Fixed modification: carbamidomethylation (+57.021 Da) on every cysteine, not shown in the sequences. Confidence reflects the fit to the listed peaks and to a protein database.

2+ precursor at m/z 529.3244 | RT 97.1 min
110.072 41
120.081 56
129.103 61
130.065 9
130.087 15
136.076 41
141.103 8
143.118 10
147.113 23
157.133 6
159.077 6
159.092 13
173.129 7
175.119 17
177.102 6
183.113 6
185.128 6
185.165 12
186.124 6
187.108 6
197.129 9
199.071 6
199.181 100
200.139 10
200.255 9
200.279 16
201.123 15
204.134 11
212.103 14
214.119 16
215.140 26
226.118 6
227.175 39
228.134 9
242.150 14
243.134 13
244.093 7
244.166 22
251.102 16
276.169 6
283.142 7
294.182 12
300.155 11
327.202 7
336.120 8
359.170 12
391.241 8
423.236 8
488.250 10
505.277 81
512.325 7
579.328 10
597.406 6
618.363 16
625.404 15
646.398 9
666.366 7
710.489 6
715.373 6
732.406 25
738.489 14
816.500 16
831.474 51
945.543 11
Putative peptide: LIVNLPNFK
ID confidence: high, 99%
PTMs: none | Formula: C51H84N12O12 | Monoisotopic mass: 1056.6332 Da | Mass error: +1.0 ppm | Bonds covered: 6 of 8 | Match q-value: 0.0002 | Protein: Proteasome subunit beta (GEV33_009462, A0A8J6HER1) | Position in protein: 153-161
Explained peaks: 199.181: a2 | 505.277: y4 | 129.103: y1-H2O | 120.081: Imm-F | 831.474: y7 | 227.175: b2 | 732.406: y6 | 147.113: y1 | 214.119: int. VN | 618.363: y5 | 130.087: y1-NH3 | 212.103: int. PN | 359.170: int. PNF | 294.182: y2 | 200.139: int. NL-CO | 488.250: y4-NH3 | 228.134: int. NL | 327.202: int. IVN | 715.373: y6-NH3 | 186.124: int. VN-CO | 276.169: y2-H2O

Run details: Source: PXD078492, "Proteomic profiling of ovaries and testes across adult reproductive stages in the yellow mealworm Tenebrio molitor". Origin (species): Tenebrio molitor. Sample conditions: material: ovary; time: 1 days post-eclosion. Protease used: trypsin. MS instrument: Q Exactive HF | fragmentation: HCD.